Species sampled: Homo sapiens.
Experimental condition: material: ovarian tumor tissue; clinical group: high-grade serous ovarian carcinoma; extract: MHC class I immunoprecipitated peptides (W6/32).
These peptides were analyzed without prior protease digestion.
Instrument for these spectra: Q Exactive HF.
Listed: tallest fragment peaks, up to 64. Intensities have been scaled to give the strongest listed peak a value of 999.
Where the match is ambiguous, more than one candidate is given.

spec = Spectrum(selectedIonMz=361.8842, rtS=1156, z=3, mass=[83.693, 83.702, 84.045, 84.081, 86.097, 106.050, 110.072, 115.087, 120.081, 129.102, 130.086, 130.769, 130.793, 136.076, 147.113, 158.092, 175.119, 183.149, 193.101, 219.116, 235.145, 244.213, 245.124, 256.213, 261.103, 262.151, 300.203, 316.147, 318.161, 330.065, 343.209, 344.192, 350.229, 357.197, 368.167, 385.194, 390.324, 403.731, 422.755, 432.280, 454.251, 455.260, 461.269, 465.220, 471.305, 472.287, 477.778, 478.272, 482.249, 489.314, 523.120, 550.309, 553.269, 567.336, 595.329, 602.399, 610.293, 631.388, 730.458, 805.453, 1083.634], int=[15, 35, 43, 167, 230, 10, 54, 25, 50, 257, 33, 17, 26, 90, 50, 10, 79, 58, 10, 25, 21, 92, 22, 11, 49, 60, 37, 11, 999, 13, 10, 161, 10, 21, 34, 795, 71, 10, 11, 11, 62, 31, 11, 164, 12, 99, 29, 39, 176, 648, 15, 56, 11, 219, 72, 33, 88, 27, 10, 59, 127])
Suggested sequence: GRGNPIKVSR
Match confidence: 99%
Mods: none; Theoretical neutral mass: 1082.6309 Da; Precursor error: -0.1 ppm; Matched intensity: 56%; Bond coverage: 5 of 9; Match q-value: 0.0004; Protein: Coagulation factor XIII A chain (F13A1, P00488); Order not shown by the fragments: G1-N4, K7-V8
Explained peaks: imm(K-NH3) = 84.081 | imm(L/I) = 86.097 | y1-NH3 = 158.092 | y1 = 175.119 | b4²⁺ = 193.101 | y2-NH3 = 245.124 | y2 = 262.151 | y3-H2O = 343.209 | y3-NH3 = 344.192 | y6²⁺ = 350.229 | a4 = 357.197 | b4-NH3 = 368.167 | b4 = 385.194 | a5 = 454.251 | b5-NH3 = 465.220 | y4-H2O = 471.305 | y4-NH3 = 472.287 | b5 = 482.249 | y4 = 489.314 | a6 = 567.336 | b6 = 595.329 | y5 = 602.399 | precursor = 1083.634